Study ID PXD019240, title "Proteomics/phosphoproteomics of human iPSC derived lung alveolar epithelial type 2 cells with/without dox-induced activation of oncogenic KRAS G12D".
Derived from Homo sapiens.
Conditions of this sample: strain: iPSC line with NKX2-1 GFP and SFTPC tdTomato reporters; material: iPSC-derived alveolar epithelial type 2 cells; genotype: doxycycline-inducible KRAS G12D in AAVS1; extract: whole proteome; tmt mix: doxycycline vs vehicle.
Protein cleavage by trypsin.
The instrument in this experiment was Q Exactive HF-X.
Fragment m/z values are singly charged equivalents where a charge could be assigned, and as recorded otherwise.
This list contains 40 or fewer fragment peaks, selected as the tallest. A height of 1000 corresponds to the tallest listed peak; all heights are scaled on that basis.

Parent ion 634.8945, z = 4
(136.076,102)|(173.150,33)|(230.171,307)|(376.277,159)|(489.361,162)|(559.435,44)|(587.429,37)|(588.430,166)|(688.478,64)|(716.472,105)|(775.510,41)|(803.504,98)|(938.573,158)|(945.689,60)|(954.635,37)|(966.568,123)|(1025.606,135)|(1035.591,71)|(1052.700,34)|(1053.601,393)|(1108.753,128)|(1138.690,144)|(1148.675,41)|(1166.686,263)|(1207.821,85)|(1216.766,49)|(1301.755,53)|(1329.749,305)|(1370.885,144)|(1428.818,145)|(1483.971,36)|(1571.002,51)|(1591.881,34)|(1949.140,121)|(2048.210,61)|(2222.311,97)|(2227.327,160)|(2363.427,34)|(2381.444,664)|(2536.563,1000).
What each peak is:
376.277,y1+ +K(tmt)
489.361,y2+ +L
588.430,y3+ +V
945.689,y4+ +K(tmt)
1108.753,y5+ +Y
1207.821,y6+ +V
1370.885,y7+ +Y
1483.971,y8+ +I
1571.002,y9+ +S
587.429,b1+ +(tmt)-K(tmt)
716.472,b2+ +E
803.504,b3+ +S
966.568,b4+ +Y
1053.601,b5+ +S
1166.686,b6+ +I
1329.749,b7+ +Y
1428.818,b8+ +V
1591.881,b9+ +Y
1949.140,b10+ +K(tmt)
2048.210,b11+ +V
1035.591,b5-H2O+
1148.675,b6-H2O+
559.435,a1+
688.478,a2+
775.510,a3+
938.573,a4+
1025.606,a5+
1138.690,a6+
1301.755,a7+
2536.563,prec+
136.076,imm(Y)
230.171,whole tag
Potential peptides:
1. (tmt)-K(tmt)ESYSIYVYK(tmt)VLK(tmt) | very strong
Monoisotopic mass: 2535.5488 Da | Precursor error: +0.0 ppm | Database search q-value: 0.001 | Measured neutral mass: 2535.549 Da